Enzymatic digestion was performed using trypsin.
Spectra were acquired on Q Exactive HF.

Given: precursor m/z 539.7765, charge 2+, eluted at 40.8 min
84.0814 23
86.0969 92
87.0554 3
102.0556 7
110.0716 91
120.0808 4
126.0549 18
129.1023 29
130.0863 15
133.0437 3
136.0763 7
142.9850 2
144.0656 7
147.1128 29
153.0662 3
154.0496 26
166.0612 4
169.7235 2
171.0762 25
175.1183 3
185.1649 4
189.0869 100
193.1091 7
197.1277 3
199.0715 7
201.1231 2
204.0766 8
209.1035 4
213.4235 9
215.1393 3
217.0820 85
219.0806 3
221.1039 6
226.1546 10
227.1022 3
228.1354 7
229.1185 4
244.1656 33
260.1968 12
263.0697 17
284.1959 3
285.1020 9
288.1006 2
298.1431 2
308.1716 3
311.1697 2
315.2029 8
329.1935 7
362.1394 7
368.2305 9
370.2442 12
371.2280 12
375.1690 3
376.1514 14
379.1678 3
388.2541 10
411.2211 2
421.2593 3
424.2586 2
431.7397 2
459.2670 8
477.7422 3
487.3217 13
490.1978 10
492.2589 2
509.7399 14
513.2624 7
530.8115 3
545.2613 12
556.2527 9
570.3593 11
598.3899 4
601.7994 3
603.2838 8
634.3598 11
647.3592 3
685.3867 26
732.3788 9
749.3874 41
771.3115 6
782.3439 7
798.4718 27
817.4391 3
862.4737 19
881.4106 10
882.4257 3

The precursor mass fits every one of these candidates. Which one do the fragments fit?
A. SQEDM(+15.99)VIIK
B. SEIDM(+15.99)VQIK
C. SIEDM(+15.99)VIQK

Option B, SEIDM(+15.99)VQIK. Matched b and y ion counts: 2 for A, 10 for B and 7 for C.

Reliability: high
What each peak is:
ion	m/z
K-NH3 immonium	84.0814
L/I immonium	86.0969
E immonium	102.0556
y1-H2O	129.1023
y1-NH3	130.0863
y1	147.1128
a2	189.0869
b2-H2O	199.0715
int. ID-CO	201.1231
b2	217.0820
int. VQ	228.1354
int. ID	229.1185
y4++	244.1656
y2	260.1968
int. DM(+15.99)	263.0697
int. DM(+15.99)V	362.1394
y3-H2O	370.2442
y3-NH3	371.2280
int. M(+15.99)VQ	375.1690
int. IDM(+15.99)	376.1514
y3	388.2541
y7++	431.7397
y4	487.3217
int. DM(+15.99)VQ	490.1978
y5-CH4SO	570.3593
y5	634.3598
y6-CH4SO	685.3867
y6	749.3874
y7-CH4SO	798.4718
y7	862.4737